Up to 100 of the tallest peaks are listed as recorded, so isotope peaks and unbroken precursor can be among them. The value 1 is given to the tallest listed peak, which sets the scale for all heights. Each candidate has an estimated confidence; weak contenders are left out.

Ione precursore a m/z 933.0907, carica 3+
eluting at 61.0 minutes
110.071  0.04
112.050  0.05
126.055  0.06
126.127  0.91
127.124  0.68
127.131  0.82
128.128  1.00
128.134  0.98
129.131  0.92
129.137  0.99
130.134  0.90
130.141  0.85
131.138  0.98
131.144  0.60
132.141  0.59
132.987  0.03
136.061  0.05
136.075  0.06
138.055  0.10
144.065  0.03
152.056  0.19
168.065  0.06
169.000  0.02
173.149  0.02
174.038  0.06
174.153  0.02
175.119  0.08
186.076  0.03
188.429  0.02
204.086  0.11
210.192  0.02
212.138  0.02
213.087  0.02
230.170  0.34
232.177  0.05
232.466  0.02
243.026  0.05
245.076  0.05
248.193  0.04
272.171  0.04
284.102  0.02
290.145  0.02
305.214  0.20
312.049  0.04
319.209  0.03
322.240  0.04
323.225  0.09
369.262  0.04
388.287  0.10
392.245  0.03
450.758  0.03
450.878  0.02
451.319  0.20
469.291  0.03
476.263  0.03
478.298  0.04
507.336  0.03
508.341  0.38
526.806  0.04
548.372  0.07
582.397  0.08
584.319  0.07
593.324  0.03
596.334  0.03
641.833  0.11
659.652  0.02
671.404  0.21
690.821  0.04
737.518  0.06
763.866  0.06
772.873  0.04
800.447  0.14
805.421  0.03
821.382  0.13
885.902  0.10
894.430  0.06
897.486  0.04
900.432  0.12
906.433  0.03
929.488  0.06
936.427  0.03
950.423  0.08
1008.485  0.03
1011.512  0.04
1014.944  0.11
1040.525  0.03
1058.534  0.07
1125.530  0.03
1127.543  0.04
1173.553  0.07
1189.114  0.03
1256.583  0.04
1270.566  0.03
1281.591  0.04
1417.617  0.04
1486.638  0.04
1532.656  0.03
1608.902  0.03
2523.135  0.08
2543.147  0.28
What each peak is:
ion	m/z
y1	451.319
y2	508.341
y3	671.404
y4	800.447
y5	929.488
y6	1058.534
y7	1173.553
y9	1417.617
y10	1532.656
b1	737.518
b1++	369.262
b6++	690.821
y6-H2O	1040.525
y8-H2O	1270.566
b3-H3PO4++	469.291
b4-H3PO4++	526.806
b5-H3PO4++	584.319
b6-H3PO4++	641.833
b8-H3PO4++	763.866
b9-H3PO4++	821.382
b10-H3PO4++	885.902
b11-H3PO4++	950.423
b12-H3PO4++	1014.944
p-H3PO4+++	900.432
immonium Y	136.075
tag ion	305.214
reporter ion	126.127
reporter ion	127.124
reporter ion	127.131
reporter ion	128.128
reporter ion	128.134
reporter ion	129.131
reporter ion	129.137
reporter ion	130.134
reporter ion	130.141
reporter ion	131.138
reporter ion	131.144
reporter ion	132.141
Peptide: (tmtpro)-K(tmtpro)MS(ph)DDDEDDEEEYGK(tmtpro) 99%
Modifications: a TMTpro tag on the N-terminus, a TMTpro tag on K1, phosphorylation on S3 and a TMTpro tag on K15
Molecular formula: C95[13C]21H181N20[15N]6O48PS
Intensity explained: 79%
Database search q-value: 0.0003
From protein: Transcription elongation factor SPT6 (Supt6h, Q62383)
Neutral mass: 2796.250 Da

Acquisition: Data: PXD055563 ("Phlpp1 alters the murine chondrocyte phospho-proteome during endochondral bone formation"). The material is from Mus musculus. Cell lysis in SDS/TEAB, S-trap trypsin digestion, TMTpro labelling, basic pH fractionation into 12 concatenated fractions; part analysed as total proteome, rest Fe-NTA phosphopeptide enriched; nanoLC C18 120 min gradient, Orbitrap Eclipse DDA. Conditions of this sample: material: chondrocytes; extract: phosphopeptide enriched (Fe-NTA); fraction: 02. The protease used was trypsin.